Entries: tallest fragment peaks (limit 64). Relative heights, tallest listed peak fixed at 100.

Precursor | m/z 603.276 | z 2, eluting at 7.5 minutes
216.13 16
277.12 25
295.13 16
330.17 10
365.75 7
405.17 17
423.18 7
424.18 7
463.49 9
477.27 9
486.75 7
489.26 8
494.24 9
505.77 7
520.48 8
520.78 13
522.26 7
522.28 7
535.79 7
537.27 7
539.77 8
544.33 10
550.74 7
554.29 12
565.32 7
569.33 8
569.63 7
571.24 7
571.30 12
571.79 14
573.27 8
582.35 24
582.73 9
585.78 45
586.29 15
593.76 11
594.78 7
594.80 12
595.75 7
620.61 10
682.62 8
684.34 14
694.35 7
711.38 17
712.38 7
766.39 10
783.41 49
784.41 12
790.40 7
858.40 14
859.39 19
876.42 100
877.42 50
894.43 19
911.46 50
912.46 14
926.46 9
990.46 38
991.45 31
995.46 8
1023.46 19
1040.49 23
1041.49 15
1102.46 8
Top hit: NTNPKEVQEM[+15.9949]
Posterior probability: 99%
Modified residues: oxidation on M10; Calculated mass: 1204.5394 Da; Matched intensity: 57%; Cleavages seen: 6 of 9; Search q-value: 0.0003; Source protein: Alpha-adducin (ADD1, P35611); Organism: Homo sapiens; Peptide ends: one end was not made by the enzyme
Fragment annotation:
216.13 → b2
277.12 → y2-H2O
295.13 → y2
330.17 → b3
405.17 → y3-H2O
423.18 → y3
486.75 → y8-H2O++
520.78 → b9++
522.26 → y4
537.27 → b5-H2O
684.34 → b6
766.39 → b7-NH3
783.41 → b7
784.41 → b7 isotope
858.40 → y7-H2O
859.39 → y7-NH3
876.42 → y7
877.42 → y7 isotope
894.43 → b8-NH3
911.46 → b8
912.46 → b8 isotope
990.46 → y8
1023.46 → b9-NH3
1040.49 → b9
1041.49 → b9 isotope

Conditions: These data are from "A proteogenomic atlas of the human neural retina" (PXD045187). The sample derives from Homo sapiens. Recorded for this sample: material: neural retina; clinical group: healthy (no visual impairment). Protease for the digest: chymotrypsin. Instrument of acquisition: timsTOF Pro 2. Low-resolution MS/MS; allow 0.5 m/z on fragment masses.